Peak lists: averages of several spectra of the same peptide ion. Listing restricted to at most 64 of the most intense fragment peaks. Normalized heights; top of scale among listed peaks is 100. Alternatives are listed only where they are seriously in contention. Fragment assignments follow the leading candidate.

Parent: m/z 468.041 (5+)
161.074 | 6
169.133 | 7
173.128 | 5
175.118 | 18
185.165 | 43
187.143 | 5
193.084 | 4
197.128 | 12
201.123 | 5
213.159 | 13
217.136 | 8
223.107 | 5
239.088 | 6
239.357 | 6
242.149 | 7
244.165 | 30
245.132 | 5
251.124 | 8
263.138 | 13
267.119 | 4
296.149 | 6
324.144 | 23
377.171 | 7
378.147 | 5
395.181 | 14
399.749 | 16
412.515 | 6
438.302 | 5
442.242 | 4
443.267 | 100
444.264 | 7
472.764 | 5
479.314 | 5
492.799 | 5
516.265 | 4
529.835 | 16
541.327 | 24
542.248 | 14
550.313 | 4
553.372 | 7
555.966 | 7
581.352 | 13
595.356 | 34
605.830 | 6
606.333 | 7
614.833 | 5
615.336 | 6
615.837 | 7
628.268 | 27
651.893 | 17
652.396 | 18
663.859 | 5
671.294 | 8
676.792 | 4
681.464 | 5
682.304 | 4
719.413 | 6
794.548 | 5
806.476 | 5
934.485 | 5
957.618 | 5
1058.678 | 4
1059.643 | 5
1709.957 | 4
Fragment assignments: 169.133 (int(PV-CO)), 173.128 (int(SL-CO)), 175.118 (y1), 197.128 (int(PV)), 201.123 (int(SL)), 296.149 (a2), 324.144 (b2), 377.171 (b3-H2O), 395.181 (b3), 399.749 (y7^2), 443.267 (y8^2), 492.799 (y9^2), 541.327 (y10^2), 542.248 (b4), 555.966 (y15^3), 581.352 (y5-NH3), 628.268 (b10^2), 671.294 (b5), 676.792 (b11^2), 682.304 (int(PDKEDP))
Best hit: HWAFEPDKEDPVSSLGIRPR - highly likely
Monoisotopic mass: 2335.1709 Da | Taxon: Escherichia coli | Order not shown by the fragments: H1-W2, P6-D10, S14-P19

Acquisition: This sample is of Escherichia coli origin. Fragmentation method: HCD.